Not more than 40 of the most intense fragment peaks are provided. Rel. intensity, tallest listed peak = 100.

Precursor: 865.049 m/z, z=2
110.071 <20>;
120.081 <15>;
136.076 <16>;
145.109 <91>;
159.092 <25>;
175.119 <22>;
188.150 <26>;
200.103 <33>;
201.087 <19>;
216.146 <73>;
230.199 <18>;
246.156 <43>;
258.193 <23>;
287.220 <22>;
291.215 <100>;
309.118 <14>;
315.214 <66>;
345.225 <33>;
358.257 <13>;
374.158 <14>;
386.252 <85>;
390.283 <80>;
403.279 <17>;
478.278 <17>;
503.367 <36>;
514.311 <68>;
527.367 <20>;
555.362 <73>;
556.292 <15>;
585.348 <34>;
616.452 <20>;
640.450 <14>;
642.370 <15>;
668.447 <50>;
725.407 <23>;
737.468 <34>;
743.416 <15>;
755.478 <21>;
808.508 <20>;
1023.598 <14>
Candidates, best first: {"[iTRAQ4plex]-AVAQAGTVGTLLIVK[iTRAQ4plex]": "99%"}
Modified residues: an iTRAQ 4-plex tag on the N-terminus and an iTRAQ 4-plex tag on K15
Molecular formula: C73[13C]6H141N19[15N]2O21
Protein: Triokinase/FMN cyclase (Tkfc, Q8VC30)
Taxon: Mus musculus
Measured neutral mass: 1728.083 Da
Stretches of unproven order: V8-L11
Assignments:
- 145.109: intact tag
- 188.150: a1
- 200.103: int(AQ)
- 216.146: b1
- 287.220: a2
- 291.215: y1
- 315.214: b2
- 358.257: a3
- 386.252: b3
- 390.283: y2
- 503.367: y3
- 514.311: b4
- 585.348: b5
- 616.452: y4
- 642.370: b6
- 725.407: b7-18
- 743.416: b7

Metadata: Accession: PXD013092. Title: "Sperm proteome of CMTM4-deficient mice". The sample material stems from Mus musculus. The sample was digested using trypsin. The instrument was Q Exactive.